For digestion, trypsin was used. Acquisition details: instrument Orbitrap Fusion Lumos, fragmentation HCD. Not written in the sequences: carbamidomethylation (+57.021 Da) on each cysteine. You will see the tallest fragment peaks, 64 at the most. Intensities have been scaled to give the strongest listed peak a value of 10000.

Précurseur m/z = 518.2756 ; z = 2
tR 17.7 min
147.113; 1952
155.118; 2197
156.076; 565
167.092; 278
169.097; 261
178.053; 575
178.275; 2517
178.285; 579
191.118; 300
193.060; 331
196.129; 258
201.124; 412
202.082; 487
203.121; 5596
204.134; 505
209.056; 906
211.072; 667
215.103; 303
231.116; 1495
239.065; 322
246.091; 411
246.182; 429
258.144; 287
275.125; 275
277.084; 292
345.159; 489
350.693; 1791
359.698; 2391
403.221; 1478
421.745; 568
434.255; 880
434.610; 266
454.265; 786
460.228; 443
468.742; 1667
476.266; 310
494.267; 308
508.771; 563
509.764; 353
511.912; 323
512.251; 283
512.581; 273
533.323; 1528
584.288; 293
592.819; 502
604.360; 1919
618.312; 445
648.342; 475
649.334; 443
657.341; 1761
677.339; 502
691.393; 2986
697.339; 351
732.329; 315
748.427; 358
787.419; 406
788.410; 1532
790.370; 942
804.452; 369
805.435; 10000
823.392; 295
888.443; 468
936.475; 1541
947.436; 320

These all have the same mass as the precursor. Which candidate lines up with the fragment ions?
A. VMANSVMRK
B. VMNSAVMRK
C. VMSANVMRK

Answer: B
Ion matches (b and y): 8 for A, 11 for B and 9 for C.

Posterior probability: 99%
Annotated peaks:
* 147.113 = y1
* 202.082 = internal NS
* 203.121 = a2
* 231.116 = b2
* 246.091 = internal MN
* 258.144 = internal SAV
* 345.159 = b3
* 403.221 = y7(2+)
* 434.255 = y3
* 460.228 = y8-NH3(2+)
* 468.742 = y8(2+)
* 509.764 = prec-NH3(2+)
* 533.323 = y4
* 584.288 = b6-H2O
* 604.360 = y5
* 691.393 = y6
* 787.419 = y7-H2O
* 788.410 = y7-NH3
* 805.435 = y7
* 936.475 = y8